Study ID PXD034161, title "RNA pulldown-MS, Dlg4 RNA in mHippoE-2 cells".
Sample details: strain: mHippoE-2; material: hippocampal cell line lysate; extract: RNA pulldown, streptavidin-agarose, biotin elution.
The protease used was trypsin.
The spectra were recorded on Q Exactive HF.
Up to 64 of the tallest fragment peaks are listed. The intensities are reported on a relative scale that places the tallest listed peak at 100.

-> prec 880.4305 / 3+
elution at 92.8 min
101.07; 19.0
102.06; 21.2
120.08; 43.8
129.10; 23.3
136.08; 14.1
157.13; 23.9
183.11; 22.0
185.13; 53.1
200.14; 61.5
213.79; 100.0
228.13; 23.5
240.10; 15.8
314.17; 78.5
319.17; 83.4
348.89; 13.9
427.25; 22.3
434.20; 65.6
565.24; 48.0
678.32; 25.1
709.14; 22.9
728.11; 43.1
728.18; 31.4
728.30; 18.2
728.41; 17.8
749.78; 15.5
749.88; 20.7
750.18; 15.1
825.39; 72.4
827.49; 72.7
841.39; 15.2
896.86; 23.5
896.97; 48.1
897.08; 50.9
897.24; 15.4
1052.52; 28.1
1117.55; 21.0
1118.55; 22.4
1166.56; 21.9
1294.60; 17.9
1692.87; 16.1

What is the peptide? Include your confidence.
{"AIELLM[Oxidation]ETAEVEQNGGLFIMN[Deamidated]GSR": 0.99}

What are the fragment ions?
101.07 immonium Q
102.06 immonium E
120.08 immonium F
157.13 a2
185.13 b2
228.13 GGL internal
314.17 b3
319.17 y3
427.25 b4
434.20 y4
565.24 y5
678.32 y6
825.39 y7
1052.52 y10
1117.55 b10
1118.55 b10 isotope
1166.56 y11

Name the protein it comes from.
Phosphorylated adapter RNA export protein (Phax, Q9JJT9), residues 249 to 272.

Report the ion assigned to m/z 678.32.
m/z 678.32 = y6; the last 6 residues (IMNGSR), charge 1+.

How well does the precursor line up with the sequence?
Compared with the calculated m/z (880.4279), the error amounts to +3.0 ppm.

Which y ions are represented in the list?
y3, y4, y5, y6, y7, y10 and y11.